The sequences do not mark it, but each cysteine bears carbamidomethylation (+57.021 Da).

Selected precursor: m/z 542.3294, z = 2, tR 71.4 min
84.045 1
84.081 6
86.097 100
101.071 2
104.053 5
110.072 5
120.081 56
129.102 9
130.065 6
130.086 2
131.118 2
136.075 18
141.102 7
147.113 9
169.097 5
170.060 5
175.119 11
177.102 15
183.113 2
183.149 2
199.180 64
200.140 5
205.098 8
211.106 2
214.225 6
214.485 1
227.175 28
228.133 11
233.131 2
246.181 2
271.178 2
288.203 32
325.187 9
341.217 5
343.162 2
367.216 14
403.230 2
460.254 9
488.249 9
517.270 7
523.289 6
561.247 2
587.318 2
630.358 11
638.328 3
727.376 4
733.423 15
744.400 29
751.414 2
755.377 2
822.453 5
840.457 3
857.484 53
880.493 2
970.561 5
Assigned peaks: 175.119 (y1 +R), 288.203 (y2 +L), 403.230 (y3 +D), 517.270 (y4 +N), 630.358 (y5 +I), 744.400 (y6 +N), 857.484 (y7 +I), 970.561 (y8 +I), 227.175 (b2 +LI), 271.178 (y2-NH3), 727.376 (y6-NH3), 840.457 (y7-NH3), 199.180 (a2), 200.140 (IN-CO internal), 228.133 (IN internal), 341.217 (IIN internal), 343.162 (IND internal), 86.097 (L/I immonium)
Putative peptide: LIININDLR, probability 0.99
Modified residues: none | Elemental formula: C48H86N14O14 | Calculated monoisotopic mass: 1082.6448 Da | Backbone bonds with an ion: 8 of 8 | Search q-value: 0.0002 | Species: Dreissena polymorpha | Order not shown by the fragments: none

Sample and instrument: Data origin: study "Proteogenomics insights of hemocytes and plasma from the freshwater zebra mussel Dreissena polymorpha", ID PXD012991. Derived from Dreissena polymorpha. The protein sample was treated with trypsin for digestion. Run on Q Exactive.